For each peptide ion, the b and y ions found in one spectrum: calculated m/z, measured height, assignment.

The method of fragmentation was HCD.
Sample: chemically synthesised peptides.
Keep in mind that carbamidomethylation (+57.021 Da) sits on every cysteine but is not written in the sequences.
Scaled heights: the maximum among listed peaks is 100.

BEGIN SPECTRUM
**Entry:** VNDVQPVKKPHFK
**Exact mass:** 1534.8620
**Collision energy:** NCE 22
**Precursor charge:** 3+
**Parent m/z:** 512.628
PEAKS
147.113:1 = y1
214.119:22 = b2
264.650:1 = y4^2
294.181:1 = y2
328.698:1 = y5^2
329.146:7 = b3
392.745:1 = y6^2
428.214:2 = b4
442.279:1 = y7^2
490.806:9 = y8^2
504.795:1 = b9^2
528.293:2 = y4
554.835:9 = y9^2
556.273:1 = b5
604.369:19 = y10^2
621.851:1 = b11^2
656.388:1 = y5
661.883:100 = y11^2
695.385:1 = b12^2
718.904:95 = y12^2
752.394:1 = b7
784.483:1 = y6
883.551:1 = y7
980.604:2 = y8
END SPECTRUM

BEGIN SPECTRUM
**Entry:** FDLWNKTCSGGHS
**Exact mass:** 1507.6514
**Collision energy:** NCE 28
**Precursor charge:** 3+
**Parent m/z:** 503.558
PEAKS
106.050:1 = y1
222.596:1 = y5^2
243.109:11 = y2
263.103:82 = b2
300.130:4 = y3
302.611:3 = y6^2
353.135:2 = y7^2
357.152:10 = y4
376.187:13 = b3
417.182:13 = y8^2
444.184:20 = y5
453.229:1 = b7^2
474.204:62 = y9^2
562.266:4 = b4
567.243:100 = y10^2
604.214:22 = y6
623.785:72 = y11^2
676.309:1 = b5
681.299:52 = y12^2
705.262:39 = y7
833.357:14 = y8
905.452:1 = b7
947.400:18 = y9
1133.479:3 = y10
END SPECTRUM

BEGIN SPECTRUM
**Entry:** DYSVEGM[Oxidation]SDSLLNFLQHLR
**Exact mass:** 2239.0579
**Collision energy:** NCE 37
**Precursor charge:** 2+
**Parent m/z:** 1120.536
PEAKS
175.119:68 = y1
279.098:100 = b2
288.203:42 = y2
366.130:84 = b3
425.262:56 = y3
553.320:68 = y4
666.405:50 = y5
813.473:64 = y6
927.516:100 = y7
1040.600:85 = y8
1153.684:54 = y9
1240.716:68 = y10
1355.743:49 = y11
1442.775:80 = y12
END SPECTRUM

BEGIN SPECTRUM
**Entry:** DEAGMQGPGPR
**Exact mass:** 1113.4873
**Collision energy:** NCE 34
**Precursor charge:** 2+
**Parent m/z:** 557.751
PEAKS
175.119:19 = y1
245.077:100 = b2
272.172:9 = y2
306.167:2 = y6^2
316.114:15 = b3
329.193:3 = y3
371.687:4 = y7^2
373.135:20 = b4
400.198:1 = y8^2
426.246:27 = y4
435.716:8 = y9^2
483.267:81 = y5
504.176:3 = b5
611.326:57 = y6
742.366:22 = y7
799.388:81 = y8
870.425:59 = y9
END SPECTRUM

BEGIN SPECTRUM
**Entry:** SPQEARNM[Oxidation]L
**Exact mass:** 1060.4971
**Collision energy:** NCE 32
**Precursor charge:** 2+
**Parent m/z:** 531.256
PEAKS
132.102:3 = y1
185.092:36 = b2
279.137:3 = y2
313.151:11 = b3
392.191:7 = b7^2
393.180:3 = y3
439.213:4 = y7^2
442.193:9 = b4
465.709:11 = b8^2
487.740:100 = y8^2
513.230:3 = b5
549.281:15 = y4
620.318:49 = y5
669.331:5 = b6
749.361:91 = y6
783.374:8 = b7
877.420:84 = y7
930.410:2 = b8
974.472:4 = y8
END SPECTRUM